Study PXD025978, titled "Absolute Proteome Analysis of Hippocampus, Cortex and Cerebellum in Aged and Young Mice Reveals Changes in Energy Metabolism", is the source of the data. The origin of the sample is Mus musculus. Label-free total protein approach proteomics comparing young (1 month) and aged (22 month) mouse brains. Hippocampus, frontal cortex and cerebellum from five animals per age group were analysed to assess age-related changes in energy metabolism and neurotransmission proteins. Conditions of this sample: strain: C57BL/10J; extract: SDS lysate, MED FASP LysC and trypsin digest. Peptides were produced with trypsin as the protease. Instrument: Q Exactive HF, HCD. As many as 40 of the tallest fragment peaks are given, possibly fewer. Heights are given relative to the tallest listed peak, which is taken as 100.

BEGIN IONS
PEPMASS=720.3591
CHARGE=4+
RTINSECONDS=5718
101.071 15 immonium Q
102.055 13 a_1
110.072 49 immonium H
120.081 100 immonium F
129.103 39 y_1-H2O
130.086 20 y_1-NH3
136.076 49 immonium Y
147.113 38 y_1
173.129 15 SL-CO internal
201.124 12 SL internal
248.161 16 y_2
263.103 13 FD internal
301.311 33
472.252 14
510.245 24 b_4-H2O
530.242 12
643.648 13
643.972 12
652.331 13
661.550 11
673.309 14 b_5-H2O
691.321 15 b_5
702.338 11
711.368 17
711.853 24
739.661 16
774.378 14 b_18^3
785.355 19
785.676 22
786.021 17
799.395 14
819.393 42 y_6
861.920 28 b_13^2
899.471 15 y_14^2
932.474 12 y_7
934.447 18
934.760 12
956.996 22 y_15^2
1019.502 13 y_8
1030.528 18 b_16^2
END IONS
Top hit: EQRNYQFDFLRPQHSLFNYFTK
Probability correct: 90%
Calculated mass: 2877.3987 Da
Precursor error: +3.0 ppm
Share of listed intensity explained: 68%
Bond coverage: 10 of 21
Residues whose order the peaks leave open: E1-Y5, Q6-F7, F9-Q13, F17-N18, Y19-F20